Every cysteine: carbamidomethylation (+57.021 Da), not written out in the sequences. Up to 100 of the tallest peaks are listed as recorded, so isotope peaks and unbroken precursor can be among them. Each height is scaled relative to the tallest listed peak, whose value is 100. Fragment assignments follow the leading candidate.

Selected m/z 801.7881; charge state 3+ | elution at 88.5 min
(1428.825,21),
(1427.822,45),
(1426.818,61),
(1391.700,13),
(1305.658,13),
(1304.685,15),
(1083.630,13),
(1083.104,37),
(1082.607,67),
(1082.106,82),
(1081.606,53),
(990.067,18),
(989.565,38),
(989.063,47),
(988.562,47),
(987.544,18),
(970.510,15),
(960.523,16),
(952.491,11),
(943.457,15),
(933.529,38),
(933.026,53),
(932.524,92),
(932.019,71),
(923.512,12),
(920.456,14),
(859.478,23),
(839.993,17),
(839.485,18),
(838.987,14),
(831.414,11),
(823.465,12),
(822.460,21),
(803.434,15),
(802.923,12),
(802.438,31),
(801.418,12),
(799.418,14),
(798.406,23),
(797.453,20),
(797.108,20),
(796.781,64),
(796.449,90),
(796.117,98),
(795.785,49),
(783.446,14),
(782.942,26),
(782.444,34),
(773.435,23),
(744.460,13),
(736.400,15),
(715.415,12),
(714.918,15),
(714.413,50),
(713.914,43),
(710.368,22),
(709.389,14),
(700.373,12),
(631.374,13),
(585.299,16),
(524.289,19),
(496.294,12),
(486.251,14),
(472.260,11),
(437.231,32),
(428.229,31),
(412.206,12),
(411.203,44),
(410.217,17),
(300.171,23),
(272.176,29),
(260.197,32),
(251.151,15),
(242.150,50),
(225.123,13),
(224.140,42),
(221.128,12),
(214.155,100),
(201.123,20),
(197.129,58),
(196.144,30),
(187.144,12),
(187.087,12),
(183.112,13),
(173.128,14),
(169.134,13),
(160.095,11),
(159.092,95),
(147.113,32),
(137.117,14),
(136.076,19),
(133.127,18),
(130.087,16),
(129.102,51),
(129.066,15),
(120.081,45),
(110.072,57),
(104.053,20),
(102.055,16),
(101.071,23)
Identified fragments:
m/z 214.155: a2
m/z 796.117: p-NH3+++
m/z 159.092: imm. W
m/z 932.524: y15++ isotope
m/z 796.449: p-NH3+++ isotope
m/z 1082.106: y17++ isotope
m/z 932.019: y15++
m/z 1082.607: y17++ 2nd isotope
m/z 796.781: p-NH3+++ 2nd isotope
m/z 1426.818: y12
m/z 110.072: imm. H
m/z 933.026: y15++ 2nd isotope
m/z 1081.606: y17++
m/z 129.102: y1-H2O
m/z 242.150: b2
m/z 714.413: y12++ isotope
m/z 795.785: p-H2O+++
m/z 989.063: y16++ isotope
m/z 988.562: y16++
m/z 1427.822: y12 isotope
m/z 411.203: b3-NH3
m/z 713.914: y12++
m/z 224.140: b2-H2O
m/z 989.565: y16++ 2nd isotope
m/z 933.529: y15++ 3rd isotope
m/z 1083.104: y17++ 3rd isotope
m/z 782.444: y13++
m/z 260.197: y2
m/z 437.231: internal-WLH
m/z 147.113: y1
m/z 428.229: b3
m/z 272.176: internal-LW-CO
m/z 782.942: y13++ isotope
m/z 773.435: y13-H2O++
m/z 101.071: a1
m/z 300.171: internal-LW
m/z 859.478: y7
m/z 710.368: b5-NH3
m/z 822.460: b6-H2O
m/z 1428.825: y12 2nd isotope
m/z 797.108: p-NH3+++ 3rd isotope
m/z 524.289: b4-NH3
m/z 990.067: y16++ 3rd isotope
m/z 839.485: y14++ isotope
m/z 987.544: y8
m/z 410.217: b3-H2O
m/z 839.993: y14++ 2nd isotope
m/z 102.055: imm. E
m/z 960.523: b7-NH3
m/z 130.087: y1-NH3
m/z 251.151: internal-LH
m/z 970.510: y8-NH3
m/z 714.918: y12++ 2nd isotope
m/z 838.987: y14++
m/z 783.446: y13++ 2nd isotope
m/z 709.389: b5-H2O
m/z 486.251: internal-WIW
m/z 225.123: b2-NH3
m/z 631.374: y5
m/z 744.460: y6
m/z 715.415: y12++ 3rd isotope
m/z 823.465: b6-H2O isotope
m/z 923.512: y15-NH3++
m/z 412.206: b3-NH3 isotope
m/z 160.095: imm. W isotope
Peptide matches:
- QLWIWLHPTLKQDILEEIK [secure, 99%]
Bond coverage: 12 of 18; Measured neutral mass: 2402.342 Da

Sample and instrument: Species of origin: Homo sapiens. Conditions of this sample: extract: whole proteome; method: triplex SILAC (light/medium/heavy), basic reversed-phase fractionation, Q Exactive; silac mix: light DMSO, medium lenalidomide 1 uM, heavy lenalidomide 10 uM; fraction: 09. Enzymatic digestion was performed using trypsin. Dissociation method: HCD.